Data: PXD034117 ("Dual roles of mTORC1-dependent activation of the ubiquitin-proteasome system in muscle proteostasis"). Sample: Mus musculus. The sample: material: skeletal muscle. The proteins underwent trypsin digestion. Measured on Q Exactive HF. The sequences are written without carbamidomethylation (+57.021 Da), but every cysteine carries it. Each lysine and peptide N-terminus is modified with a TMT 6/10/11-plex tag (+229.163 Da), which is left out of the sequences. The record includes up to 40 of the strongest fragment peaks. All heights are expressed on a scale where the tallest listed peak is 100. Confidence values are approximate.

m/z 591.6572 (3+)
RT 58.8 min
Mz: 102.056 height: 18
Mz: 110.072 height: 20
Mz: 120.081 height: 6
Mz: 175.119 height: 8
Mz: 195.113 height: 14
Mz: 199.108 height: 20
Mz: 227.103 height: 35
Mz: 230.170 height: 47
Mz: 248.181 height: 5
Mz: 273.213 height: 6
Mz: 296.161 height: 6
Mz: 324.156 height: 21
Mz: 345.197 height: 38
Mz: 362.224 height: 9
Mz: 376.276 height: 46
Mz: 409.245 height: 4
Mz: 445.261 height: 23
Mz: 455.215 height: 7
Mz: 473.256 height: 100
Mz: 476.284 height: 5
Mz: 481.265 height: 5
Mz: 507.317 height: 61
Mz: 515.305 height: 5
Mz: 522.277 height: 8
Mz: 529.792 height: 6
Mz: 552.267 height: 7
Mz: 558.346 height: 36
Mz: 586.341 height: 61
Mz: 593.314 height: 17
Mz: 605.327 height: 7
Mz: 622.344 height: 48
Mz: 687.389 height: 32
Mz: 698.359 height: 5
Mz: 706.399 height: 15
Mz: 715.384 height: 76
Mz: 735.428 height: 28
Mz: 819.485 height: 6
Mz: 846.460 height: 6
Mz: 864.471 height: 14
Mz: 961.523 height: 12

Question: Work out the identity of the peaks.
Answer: 102.056 imm. E; 195.113 internal-PP; 199.108 internal-EP-CO; 227.103 internal-EP; 230.170 cleaved tag; 324.156 internal-EPP; 345.197 b1; 376.276 y1; 445.261 a2; 455.215 internal-PEID; 473.256 b2; 481.265 y6++; 507.317 y2; 529.792 y7++; 552.267 internal-PPEID; 558.346 a3; 586.341 b3; 622.344 y3; 687.389 a4; 698.359 b4-NH3; 715.384 b4; 735.428 y4; 846.460 y5-H2O; 864.471 y5; 961.523 y6

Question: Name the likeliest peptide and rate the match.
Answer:
  DQLEPPEIDMK, probability 0.99
Likely also present: YEALLLTHETSIR/3 at m/z 592.34, with 175.119 y1; 476.284 y4; 522.277 b2; 593.314 b3; 605.327 y5; 706.399 b4; 819.485 b5